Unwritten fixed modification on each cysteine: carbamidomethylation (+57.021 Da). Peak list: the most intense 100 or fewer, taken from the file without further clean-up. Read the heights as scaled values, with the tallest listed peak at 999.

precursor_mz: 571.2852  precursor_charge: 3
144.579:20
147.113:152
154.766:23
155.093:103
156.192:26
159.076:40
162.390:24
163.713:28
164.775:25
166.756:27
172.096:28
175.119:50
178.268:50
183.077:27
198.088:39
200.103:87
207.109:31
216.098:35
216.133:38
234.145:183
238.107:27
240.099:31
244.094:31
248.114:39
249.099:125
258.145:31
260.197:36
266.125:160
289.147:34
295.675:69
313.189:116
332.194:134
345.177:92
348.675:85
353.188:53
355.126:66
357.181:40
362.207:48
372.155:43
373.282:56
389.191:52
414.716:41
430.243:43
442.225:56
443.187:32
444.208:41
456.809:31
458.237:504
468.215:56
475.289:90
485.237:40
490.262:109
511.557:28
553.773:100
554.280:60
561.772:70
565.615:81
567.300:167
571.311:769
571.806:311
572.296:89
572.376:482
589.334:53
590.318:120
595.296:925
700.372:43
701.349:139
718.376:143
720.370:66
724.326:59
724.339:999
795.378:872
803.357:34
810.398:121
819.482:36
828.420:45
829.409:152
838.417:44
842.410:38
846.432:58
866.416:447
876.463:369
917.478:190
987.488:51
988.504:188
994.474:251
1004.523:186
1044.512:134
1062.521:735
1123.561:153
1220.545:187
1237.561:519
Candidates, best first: {"RTAEHEAAQQDLQSK": "99%"}
PTMs: none; Molecular formula: C69H114N24O27; Explained intensity: 56%; Bonds covered: 11 of 14; Residues the ladder does not order: R1-E4
Matched peaks: y1 (147.113), internal-QS-18 (198.088), internal-AQ (200.103), internal-QS (216.098), y2-18 (216.133), y2 (234.145), internal-QD (244.094), b5-18^2 (289.147), y3-17 (345.177), internal-QDL (357.181), y3 (362.207), internal-QQD (372.155), b7-18^2 (389.191), y7-18^2 (414.716), a4 (430.243), internal-AQQD (443.187), internal-DLQS (444.208), b4 (458.237), y4 (475.289), internal-QQDL (485.237), b10^2 (561.772), precursor-17^3 (565.615), a5 (567.300), y5 (590.318), b5 (595.296), y6-18 (700.372), y6-17 (701.349), y6 (718.376), b6 (724.339), b7 (795.378), y7-18 (828.420), y7-17 (829.409), a8 (838.417), y7 (846.432), b8 (866.416), y8 (917.478), y9 (988.504), b9 (994.474), b11-17 (1220.545), b11 (1237.561)

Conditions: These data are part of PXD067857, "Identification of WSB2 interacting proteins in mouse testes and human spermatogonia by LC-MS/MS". Species in the dataset: Homo sapiens and Mus musculus. Recorded for this sample: material: testis lysate; treatment: anti-WSB2 pull-down. The protease used was trypsin. Acquired on Orbitrap Fusion Lumos. Where isotope peaks gave a fragment's charge, it was converted to its singly charged m/z.